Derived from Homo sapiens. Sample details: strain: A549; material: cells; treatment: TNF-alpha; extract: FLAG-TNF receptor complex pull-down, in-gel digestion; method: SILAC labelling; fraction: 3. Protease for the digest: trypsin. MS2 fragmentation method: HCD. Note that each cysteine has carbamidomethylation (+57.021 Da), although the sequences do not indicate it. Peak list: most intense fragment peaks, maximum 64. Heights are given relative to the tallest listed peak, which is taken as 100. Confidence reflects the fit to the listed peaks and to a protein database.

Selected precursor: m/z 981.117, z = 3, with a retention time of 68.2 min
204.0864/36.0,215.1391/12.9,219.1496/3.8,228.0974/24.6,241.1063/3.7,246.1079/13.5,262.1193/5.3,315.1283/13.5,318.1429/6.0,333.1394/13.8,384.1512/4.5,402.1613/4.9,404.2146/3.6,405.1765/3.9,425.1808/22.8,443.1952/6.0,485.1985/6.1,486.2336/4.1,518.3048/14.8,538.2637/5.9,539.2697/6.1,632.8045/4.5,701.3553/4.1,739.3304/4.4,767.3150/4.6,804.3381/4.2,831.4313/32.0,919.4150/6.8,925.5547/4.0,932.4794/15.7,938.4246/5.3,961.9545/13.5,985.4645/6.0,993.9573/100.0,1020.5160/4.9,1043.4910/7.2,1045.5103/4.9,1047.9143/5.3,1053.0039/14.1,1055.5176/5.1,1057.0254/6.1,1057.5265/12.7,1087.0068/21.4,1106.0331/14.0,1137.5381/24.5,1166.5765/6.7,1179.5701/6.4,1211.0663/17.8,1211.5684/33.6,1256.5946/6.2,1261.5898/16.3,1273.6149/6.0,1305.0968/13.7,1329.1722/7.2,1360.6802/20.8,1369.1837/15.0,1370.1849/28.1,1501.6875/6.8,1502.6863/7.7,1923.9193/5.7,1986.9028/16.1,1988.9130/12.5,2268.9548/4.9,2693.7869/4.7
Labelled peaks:
m/z 518.3048: y4
m/z 831.4313: y7 +PTD
m/z 932.4794: y8 +T
m/z 1166.5765: y10 +FS
m/z 1501.6875: y13 +GMM(+15.99)
m/z 1986.9028: y18
m/z 993.9573: y18++
m/z 1043.4910: y19++ +V
m/z 1087.0068: y20++ +S
m/z 1137.5381: y21++ +T
m/z 1211.0663: y22++ +F
m/z 1261.5898: y23++ +T
m/z 1305.0968: y24++ +S
m/z 246.1079: b3 +SSA
m/z 333.1394: b4 +S
m/z 961.9545: y18-CH4SO++
m/z 228.0974: b3-H2O
m/z 315.1283: b4-H2O
m/z 402.1613: b5-H2O
m/z 1211.5684: y22++ 13C
m/z 1502.6863: y13 13C
ID: SSASSTFTSVPSMGIGMM(+15.99)FSTPTDNTKR (tentative) or SSASSTFTSVPSMGIGM(+15.99)MFSTPTDNTKR (speculative)
The site of the modification is ambiguous.